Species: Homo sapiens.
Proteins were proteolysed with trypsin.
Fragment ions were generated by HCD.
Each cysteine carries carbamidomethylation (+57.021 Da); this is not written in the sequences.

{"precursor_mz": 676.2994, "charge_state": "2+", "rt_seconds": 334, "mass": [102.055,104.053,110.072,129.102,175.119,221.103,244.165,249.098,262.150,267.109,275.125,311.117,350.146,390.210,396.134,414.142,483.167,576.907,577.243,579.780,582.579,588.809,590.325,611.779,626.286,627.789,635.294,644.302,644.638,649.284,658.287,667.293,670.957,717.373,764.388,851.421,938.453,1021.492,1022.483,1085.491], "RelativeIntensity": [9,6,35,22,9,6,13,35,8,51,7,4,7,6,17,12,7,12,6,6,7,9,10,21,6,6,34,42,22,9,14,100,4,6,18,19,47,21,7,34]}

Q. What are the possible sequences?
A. EHM[Oxidation]SSSSSLQSR 99%

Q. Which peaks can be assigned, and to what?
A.
a_1 102.055
Imm-M 104.053
Imm-H 110.072
y_1 175.119
b_2-H2O 249.098
y_2 262.150
b_2 267.109
b_3-CH4SO 350.146
y_3 390.210
b_3-H2O 396.134
b_3 414.142
b_4-H2O 483.167
y_11-CH4SO++ 579.780
y_5 590.325
y_11++ 611.779
parent-CH4SO++ 644.302
parent-H2O++ 667.293
y_7 764.388
y_8 851.421
y_9 938.453
y_10-CH4SO 1021.492
y_10 1085.491

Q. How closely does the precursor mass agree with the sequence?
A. The theoretical value, m/z 676.2990, yields a relative error of +0.6 ppm.

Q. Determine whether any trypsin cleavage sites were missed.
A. Missed cleavages: none.